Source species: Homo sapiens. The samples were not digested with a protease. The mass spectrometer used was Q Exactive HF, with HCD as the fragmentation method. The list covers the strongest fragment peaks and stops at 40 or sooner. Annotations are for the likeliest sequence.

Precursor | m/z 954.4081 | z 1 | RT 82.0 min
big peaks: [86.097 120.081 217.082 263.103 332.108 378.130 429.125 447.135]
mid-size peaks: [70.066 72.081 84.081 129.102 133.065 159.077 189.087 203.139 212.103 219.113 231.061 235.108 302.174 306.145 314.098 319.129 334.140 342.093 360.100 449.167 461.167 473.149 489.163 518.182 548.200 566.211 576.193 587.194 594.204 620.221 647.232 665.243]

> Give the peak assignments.
imm F = 120.08; b4 = 447.14; b2 = 217.08; b4-H2O = 429.13; int. DDF = 378.13; b3 = 332.11; int. DF = 263.10; imm L/I = 86.10; int. AS = 159.08; a5 = 566.21; int. DDFA = 449.17; b5-H2O = 576.19; b6-H2O = 647.23; b5 = 594.20; int. DFA = 334.14; int. FA = 219.11; int. DF-CO = 235.11; a2 = 189.09; b6 = 665.24; int. FAS = 306.15; y2 = 203.14; int. DD = 231.06

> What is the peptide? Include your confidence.
SEDDFASAL (secure)

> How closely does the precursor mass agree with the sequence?
Against the calculated m/z of 954.4051, the error is +3.2 ppm.

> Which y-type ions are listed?
y2.